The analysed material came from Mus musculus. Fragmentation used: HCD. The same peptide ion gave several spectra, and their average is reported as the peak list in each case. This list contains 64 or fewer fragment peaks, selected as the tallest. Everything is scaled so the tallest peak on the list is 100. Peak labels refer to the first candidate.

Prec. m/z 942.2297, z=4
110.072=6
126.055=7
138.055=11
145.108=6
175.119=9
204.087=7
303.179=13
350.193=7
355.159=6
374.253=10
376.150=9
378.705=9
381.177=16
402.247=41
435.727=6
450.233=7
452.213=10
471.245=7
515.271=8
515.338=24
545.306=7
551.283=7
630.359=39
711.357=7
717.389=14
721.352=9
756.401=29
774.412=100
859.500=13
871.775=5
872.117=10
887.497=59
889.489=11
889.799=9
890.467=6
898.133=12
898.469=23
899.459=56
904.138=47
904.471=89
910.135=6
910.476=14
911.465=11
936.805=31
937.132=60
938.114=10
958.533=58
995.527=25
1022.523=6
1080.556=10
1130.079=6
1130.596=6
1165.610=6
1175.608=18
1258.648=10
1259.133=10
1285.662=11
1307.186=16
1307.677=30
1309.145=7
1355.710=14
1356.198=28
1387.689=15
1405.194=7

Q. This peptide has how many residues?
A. 33 residues.

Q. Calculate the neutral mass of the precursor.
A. 3764.890 Da [(m/z − 1.00728) × 4].

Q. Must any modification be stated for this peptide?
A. Yes, this peptide carries an iTRAQ 4-plex tag on the N-terminus and phosphorylation on S17.

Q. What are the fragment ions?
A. 175.119 [y1], 545.306 [y4], 899.459 [y7], 450.233 [y7++], 1175.608 [y9], 1387.689 [y11], 995.527 [y16++], 936.805 [y24+++], 303.179 [b2], 402.247 [b3], 630.359 [b5], 717.389 [b6], 774.412 [b7], 887.497 [b8], 958.533 [b9], 1080.556 [y18-H3PO4++], 1165.610 [y20-H3PO4++], 1258.648 [y22-H3PO4++], 1307.186 [y23-H3PO4++], 1355.710 [y24-H3PO4++], 756.401 [b7-H2O], 374.253 [a3], 859.500 [a8], 355.159 [PQE internal], 376.150 [PDY internal], 381.177 [PPGE internal], 452.213 [PPGEA internal], 551.283 [PPGEAV internal], 110.072 [H immonium], 145.108 [whole tag], 937.132 [y24+++ iso1], 1259.133 [y22-H3PO4++ iso1], 1307.677 [y23-H3PO4++ iso1], 1356.198 [y24-H3PO4++ iso1]

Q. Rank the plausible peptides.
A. [iTRAQ4plex]-SAVLDSGLAPPGEAVTS[Phospho]PVRLHPDYIPQEELQR [90%]; alternatively [iTRAQ4plex]-SAVLDSGLAPPGEAVT[Phospho]SPVRLHPDYIPQEELQR [10%]

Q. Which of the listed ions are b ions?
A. b2, b3, b5, b6, b7, b8 and b9.

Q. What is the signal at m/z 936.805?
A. The m/z 936.805 peak is y24+++, meaning the last 24 residues (PPGEAVTSPVRLHPDYIPQEELQR), charge 3+.

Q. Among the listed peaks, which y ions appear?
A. y1, y4, y7, y9, y11, y16 and y24.